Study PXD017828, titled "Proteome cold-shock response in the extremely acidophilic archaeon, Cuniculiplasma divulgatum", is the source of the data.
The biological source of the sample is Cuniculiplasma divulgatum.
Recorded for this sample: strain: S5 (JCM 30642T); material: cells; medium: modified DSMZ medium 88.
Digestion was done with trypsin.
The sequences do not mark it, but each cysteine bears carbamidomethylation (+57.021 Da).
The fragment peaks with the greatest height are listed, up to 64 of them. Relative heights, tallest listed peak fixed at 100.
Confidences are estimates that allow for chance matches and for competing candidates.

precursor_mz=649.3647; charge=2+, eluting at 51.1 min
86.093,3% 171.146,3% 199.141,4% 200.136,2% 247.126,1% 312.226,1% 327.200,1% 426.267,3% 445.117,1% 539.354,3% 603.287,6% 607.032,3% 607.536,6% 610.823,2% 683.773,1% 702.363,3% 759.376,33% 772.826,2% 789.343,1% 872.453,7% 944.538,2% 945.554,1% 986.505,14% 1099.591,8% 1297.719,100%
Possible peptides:
1. VVINIGVGQAGDR | firm
Mods: none | Cleavages seen: 6 of 12 | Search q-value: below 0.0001 | Observed mass: 1296.715 Da | Order not fixed by the main ion series: G8-R13
Peak identities:
86.093,3%[n/a] 171.146,3%[n/a] 199.141,4%[b(2)] 200.136,2%[n/a] 247.126,1%[n/a] 312.226,1%[b(3)] 327.200,1%[n/a] 426.267,3%[b(4)] 445.117,1%[n/a] 539.354,3%[b(5)] 603.287,6%[y(6)] 607.032,3%[n/a] 607.536,6%[n/a] 610.823,2%[n/a] 683.773,1%[n/a] 702.363,3%[y(7)] 759.376,33%[y(8)] 772.826,2%[n/a] 789.343,1%[n/a] 872.453,7%[y(9)] 944.538,2%[n/a] 945.554,1%[n/a] 986.505,14%[y(10)] 1099.591,8%[y(11)] 1297.719,100%[parent]